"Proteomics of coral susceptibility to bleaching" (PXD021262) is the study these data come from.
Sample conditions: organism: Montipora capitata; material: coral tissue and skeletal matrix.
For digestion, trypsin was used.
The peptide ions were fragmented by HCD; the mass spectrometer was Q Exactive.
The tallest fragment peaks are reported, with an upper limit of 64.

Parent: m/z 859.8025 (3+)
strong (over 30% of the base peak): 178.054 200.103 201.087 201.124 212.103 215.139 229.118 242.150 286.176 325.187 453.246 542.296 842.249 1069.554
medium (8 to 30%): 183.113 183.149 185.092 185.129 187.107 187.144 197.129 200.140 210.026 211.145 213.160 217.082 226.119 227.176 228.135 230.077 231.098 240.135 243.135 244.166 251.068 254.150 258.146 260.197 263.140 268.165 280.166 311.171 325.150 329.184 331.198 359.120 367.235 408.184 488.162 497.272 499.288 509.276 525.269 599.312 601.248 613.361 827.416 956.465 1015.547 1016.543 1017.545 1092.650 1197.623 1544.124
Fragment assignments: 200.103: y2-H2O, 201.087: y2-NH3, 230.077: b2, 331.198: y3, 359.120: b3, 488.162: b4, 525.269: y5-NH3, 542.296: y5, 599.312: b11++, 601.248: b5, 956.465: b8, 1069.554: b9, 1197.623: b11
Suggested sequence: NDEELNKLLAGVTIAQGGVLPNIQA
Estimated probability: 90%
Not ruled out: nothing close
PTMs: none
Molecular formula: C112H189N31O38
Neutral mass: 2576.386 Da
Specificity: one end was not made by the enzyme
Order not fixed by the main ion series: N1-D2, N6-L8, A10-G11, V12-L20, P21-N22, I23-A25